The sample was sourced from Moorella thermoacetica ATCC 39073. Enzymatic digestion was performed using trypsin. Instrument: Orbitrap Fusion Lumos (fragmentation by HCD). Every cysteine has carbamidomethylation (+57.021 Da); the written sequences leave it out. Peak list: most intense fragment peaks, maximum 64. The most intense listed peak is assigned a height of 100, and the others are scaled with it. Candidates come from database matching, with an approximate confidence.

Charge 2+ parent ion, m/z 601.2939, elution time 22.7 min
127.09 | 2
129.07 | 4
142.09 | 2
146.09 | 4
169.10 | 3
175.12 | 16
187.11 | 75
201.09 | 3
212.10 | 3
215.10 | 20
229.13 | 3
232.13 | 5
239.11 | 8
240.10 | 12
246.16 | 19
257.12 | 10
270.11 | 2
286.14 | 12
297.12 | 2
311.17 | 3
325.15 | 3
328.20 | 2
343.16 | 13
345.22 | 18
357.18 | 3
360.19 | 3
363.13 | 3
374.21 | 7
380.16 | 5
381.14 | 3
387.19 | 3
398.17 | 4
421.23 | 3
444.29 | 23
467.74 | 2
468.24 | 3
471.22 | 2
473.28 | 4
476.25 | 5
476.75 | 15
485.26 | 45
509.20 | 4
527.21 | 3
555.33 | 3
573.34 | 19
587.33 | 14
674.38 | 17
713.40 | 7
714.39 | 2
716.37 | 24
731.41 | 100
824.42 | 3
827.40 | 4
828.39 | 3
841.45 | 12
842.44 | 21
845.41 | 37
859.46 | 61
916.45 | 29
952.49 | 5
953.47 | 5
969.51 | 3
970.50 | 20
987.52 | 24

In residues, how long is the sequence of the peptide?
Residues: 11.

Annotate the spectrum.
{"175.12": "y1", "246.16": "y2", "374.21": "y3", "473.28": "y4", "587.33": "y5", "716.37": "y6", "845.41": "y7", "916.45": "y8", "286.14": "b3", "229.13": "y2-NH3", "827.40": "y7-H2O"}

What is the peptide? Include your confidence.
GDLAEENVQAR [confident]
Probable second peptide in the scan: DVQQGTEVVAR, charge 2, m/z 601.31; its peaks: b2 215.10, b3 343.16, y3 345.22, y4 444.29, b4 471.22, y5 573.34, y6 674.38, y7 731.41, y8 859.46, y9 987.52